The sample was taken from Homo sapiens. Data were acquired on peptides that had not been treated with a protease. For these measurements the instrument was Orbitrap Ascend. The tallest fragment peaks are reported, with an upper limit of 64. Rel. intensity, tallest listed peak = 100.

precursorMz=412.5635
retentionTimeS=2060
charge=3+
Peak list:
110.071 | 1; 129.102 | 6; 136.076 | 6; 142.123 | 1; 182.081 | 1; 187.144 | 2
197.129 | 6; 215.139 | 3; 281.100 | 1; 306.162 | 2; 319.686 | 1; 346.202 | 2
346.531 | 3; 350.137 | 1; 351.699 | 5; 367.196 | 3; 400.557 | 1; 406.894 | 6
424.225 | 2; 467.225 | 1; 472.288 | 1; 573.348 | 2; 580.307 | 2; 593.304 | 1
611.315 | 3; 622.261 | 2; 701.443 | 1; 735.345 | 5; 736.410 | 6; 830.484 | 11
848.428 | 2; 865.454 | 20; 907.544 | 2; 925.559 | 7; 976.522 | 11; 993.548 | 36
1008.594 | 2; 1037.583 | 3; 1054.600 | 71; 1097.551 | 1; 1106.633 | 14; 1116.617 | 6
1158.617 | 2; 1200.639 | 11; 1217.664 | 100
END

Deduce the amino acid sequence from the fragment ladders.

The precursor at m/z 412.5635 with charge 3+ has a neutral mass of 1234.669 Da.

The y ions, taken from the C-terminus, build up from water plus a proton (19.018):
y1 182.081: +163.063 = Y
y3 467.225: +285.144 = tentatively E + R, or V + W, order unknown
y4 580.307: +113.082 = L/I
y5 736.410: +156.103 = R
y6 865.454: +129.044 = E
y7 993.548: +128.094 = K
y8 1106.633: +113.085 = L/I
Last y -> MH+ (whole peptide): 129.04 = E

With a proton (1.007) as the starting point, the b ladder from the N-terminus reads:
b ion 925.559: +924.552 = a gap that this step does not resolve
b ion 1054.600: +129.041 = E
From: last b ion; to: whole peptide (MH+ - H2O); difference: 163.07 = Y

Given the precursor mass, the b ion at 925.559 and the y ion at 467.225 break bonds that are 156.10 apart: R

Peptide match ELKERIREY; calc. mass 1234.667 Da. The mass differences alone cannot distinguish L from I.

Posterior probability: 0.99
Labelled peaks:
- 136.076: Imm-Y
- 182.081: y1+
- 215.139: a2+
- 319.686: b5-H2O++
- 424.225: y6-H2O++
- 467.225: y3+
- 580.307: y4+
- 736.410: y5+
- 848.428: y6-NH3+
- 865.454: y6+
- 907.544: b7-H2O+
- 925.559: b7+
- 976.522: y7-NH3+
- 993.548: y7+
- 1037.583: b8-NH3+
- 1054.600: b8+
- 1106.633: y8+